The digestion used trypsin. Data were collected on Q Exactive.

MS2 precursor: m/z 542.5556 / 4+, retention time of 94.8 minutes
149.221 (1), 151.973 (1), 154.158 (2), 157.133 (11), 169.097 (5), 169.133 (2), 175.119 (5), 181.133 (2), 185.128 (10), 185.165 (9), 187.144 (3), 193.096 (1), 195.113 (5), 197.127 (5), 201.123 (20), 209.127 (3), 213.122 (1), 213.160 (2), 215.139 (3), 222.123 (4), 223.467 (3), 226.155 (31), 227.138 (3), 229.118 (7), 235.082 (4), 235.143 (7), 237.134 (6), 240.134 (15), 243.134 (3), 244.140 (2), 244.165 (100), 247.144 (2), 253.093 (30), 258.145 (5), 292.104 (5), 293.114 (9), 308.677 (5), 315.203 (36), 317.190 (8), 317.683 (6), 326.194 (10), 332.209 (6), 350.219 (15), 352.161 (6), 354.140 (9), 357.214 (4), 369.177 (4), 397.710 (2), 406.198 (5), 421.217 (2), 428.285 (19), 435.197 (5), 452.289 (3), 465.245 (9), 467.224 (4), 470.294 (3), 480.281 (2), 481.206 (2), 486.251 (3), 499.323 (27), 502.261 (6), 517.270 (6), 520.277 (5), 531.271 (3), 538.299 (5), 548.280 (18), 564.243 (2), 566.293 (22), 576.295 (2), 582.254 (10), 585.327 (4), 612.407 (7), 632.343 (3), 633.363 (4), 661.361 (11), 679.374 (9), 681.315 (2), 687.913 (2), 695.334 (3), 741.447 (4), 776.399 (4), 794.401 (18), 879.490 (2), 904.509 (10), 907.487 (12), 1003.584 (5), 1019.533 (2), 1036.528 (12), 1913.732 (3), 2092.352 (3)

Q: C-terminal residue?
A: It is lysine (K).

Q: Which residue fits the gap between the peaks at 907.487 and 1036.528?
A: The two peaks differ by 129.041; this matches glutamate (E), residue mass 129.043.

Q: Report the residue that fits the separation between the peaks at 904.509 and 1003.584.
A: A residue mass of 99.068, that of valine (V), matches the observed gap of 99.075.

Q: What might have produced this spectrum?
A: LVHDTIDIEKVYELALAPK
Est. probability: 0.99

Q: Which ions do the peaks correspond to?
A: LA-CO internal = 157.133, AP internal = 169.097, LA internal = 185.128, a2 = 185.165, TI-CO internal = 187.144, TI-H2O internal = 197.127, ID-CO internal = 201.123, b2 = 213.160, TI internal = 215.139, y2-H2O = 226.155, y2-NH3 = 227.138, ID internal = 229.118, VH internal = 237.134, EK-H2O internal = 240.134, IE internal = 243.134, y2 = 244.165, HD internal = 253.093, EK internal = 258.145, YE internal = 293.114, y3 = 315.203, b3-H2O = 332.209, b3 = 350.219, VHD internal = 352.161, HDT internal = 354.140, EKV internal = 357.214, b7(2+) = 397.710, YEL internal = 406.198, y4 = 428.285, b4 = 465.245, HDTI internal = 467.224, IEKV internal = 470.294, y5 = 499.323, EKVY internal = 520.277, precursor-NH3(4+) = 538.299, b5-H2O = 548.280, b5 = 566.293, y6 = 612.407, b11(2+) = 632.343, b6-H2O = 661.361, b6 = 679.374, y7 = 741.447, b7-H2O = 776.399, b7 = 794.401, a8 = 879.490, y8 = 904.509, b8 = 907.487, y9 = 1003.584, b9 = 1036.528